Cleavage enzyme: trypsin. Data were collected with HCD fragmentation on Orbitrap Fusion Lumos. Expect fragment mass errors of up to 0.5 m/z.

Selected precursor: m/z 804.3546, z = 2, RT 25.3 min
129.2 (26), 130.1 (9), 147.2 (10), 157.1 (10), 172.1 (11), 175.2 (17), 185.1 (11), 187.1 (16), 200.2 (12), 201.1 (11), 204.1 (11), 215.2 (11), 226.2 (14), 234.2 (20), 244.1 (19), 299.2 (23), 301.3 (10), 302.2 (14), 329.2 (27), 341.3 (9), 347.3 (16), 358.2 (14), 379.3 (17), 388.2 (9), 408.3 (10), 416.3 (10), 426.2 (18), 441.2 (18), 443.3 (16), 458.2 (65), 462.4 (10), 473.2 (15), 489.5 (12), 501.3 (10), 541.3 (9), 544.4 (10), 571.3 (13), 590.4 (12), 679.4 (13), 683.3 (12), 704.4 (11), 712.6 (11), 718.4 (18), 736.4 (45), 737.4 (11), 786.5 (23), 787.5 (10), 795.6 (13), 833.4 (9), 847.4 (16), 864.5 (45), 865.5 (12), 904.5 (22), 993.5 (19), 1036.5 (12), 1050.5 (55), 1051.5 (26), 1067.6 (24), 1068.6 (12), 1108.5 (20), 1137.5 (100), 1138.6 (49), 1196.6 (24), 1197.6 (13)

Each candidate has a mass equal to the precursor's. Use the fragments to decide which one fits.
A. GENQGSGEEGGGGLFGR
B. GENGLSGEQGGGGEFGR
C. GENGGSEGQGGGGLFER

Candidate B: GENGLSGEQGGGGEFGR. Ion matches (b and y): 6 for A, 11 for B and 5 for C.

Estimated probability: 99%
Assignments: 1137.5 is y12; 1050.5 is y11; 1138.6 is y12 M+1; 736.4 is y8; 864.5 is y9; 1051.5 is y11 M+1; 993.5 is y10; 718.4 is y8-H2O; 175.2 is y1; 379.3 is y3; 847.4 is y9-NH3; 187.1 is b2; 443.3 is a5; 358.2 is b4; 795.6 is p-H2O++; 679.4 is y7; 865.5 is y9 M+1; 215.2 is y2-NH3; 737.4 is y8 M+1; 301.3 is b3; 157.1 is y1-H2O; 341.3 is b4-NH3; 541.3 is b6-NH3